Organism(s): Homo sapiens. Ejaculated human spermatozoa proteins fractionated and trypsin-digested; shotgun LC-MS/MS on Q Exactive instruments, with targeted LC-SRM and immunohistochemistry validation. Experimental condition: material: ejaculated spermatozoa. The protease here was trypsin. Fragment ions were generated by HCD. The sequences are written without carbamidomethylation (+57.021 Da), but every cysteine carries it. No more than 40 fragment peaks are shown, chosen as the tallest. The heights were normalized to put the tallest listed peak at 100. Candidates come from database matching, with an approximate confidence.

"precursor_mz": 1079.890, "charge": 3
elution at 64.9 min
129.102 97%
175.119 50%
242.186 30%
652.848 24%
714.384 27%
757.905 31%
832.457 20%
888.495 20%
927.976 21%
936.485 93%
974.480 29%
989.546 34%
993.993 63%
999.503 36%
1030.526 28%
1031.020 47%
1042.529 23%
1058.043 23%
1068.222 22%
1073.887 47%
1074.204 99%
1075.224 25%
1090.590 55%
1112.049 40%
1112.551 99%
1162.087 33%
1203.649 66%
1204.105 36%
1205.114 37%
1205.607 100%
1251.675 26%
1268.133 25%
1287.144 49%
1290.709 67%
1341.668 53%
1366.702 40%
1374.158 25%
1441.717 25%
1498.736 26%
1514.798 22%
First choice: LKNSLFEYQKN[Deamidated]NKDSHSLTTNIMEILR (probable); else LKNSLFEYQKNN[Deamidated]KDSHSLTTNIMEILR (outside chance)
Modifications: deamidation on N11 | Formula: C141H229N39O46S | Calculated monoisotopic mass: 3236.6500 Da | Intensity explained: 56% | Measured neutral mass: 3236.648 Da | Order not shown by the fragments: L1-K2, S4-L5, Y8-Q9, N12-D14, S17-L18, N21-L26
Fragment annotation under the best match:
- 175.12: y1
- 242.19: b2
- 714.38: y12^2
- 757.91: y13^2
- 832.46: b7
- 888.50: y7
- 927.98: y16-NH3^2
- 936.49: y16^2
- 974.48: b16^2
- 989.55: y8
- 993.99: y17^2
- 999.50: y25^3
- 1058.04: y18^2
- 1073.89: parent-H2O^3
- 1074.20: parent-NH3^3
- 1090.59: y9
- 1251.68: b10
- 1268.13: y21^2
- 1290.71: y11
- 1341.67: y22^2
- 1366.70: b11
- 1441.72: y24^2
- 1498.74: y25^2
- 1514.80: y13